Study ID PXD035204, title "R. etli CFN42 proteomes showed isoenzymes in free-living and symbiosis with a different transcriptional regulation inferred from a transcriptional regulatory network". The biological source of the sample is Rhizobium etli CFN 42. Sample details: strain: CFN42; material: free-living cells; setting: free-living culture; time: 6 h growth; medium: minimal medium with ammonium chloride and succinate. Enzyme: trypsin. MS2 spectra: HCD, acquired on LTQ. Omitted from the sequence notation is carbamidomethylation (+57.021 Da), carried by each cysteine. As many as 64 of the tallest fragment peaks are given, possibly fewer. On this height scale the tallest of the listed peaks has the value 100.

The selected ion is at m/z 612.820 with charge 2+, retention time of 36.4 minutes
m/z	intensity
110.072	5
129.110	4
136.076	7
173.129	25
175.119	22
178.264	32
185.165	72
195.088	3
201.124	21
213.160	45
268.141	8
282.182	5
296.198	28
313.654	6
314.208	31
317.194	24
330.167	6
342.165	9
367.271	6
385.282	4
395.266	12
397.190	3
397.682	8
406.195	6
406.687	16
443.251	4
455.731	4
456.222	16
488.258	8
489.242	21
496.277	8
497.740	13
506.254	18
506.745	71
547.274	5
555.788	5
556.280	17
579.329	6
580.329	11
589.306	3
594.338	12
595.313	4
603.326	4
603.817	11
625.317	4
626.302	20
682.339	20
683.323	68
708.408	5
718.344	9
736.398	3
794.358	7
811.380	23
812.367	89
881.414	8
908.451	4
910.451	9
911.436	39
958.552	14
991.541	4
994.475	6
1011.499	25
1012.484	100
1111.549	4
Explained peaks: 175.119 y1, 317.194 y3, 489.242 y5, 626.302 y6, 313.654 y6^2+, 683.323 y7, 342.165 y7^2+, 812.367 y8, 406.687 y8^2+, 911.436 y9, 456.222 y9^2+, 1012.484 y10, 506.745 y10^2+, 1111.549 y11, 556.280 y11^2+, 213.160 b2, 314.208 b3, 736.398 b7, 908.451 b9, 794.358 y8-H2O, 397.682 y8-H2O^2+, 994.475 y10-H2O, 497.740 y10-H2O^2+, 547.274 y11-H2O^2+, 296.198 b3-H2O, 395.266 b4-H2O, 185.165 a2, 708.408 a7, 603.817 precursor-H2O^2+, 173.129 int. VT-CO, 195.088 int. GH, 201.124 int. VT, 330.167 int. TVE, 110.072 Imm-H
Leading candidate: LVTVEGHGN(deam)AAR
Conf.: very strong, 98%
PTMs: deamidation on N9
Calculated mass: 1223.6258 Da
Explained intensity: 75%
Cleavages seen: 9 of 11
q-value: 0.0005
Source protein: Protein-L-isoaspartate O-methyltransferase (pcm1, Q2K984)
Protein's organism: Rhizobium etli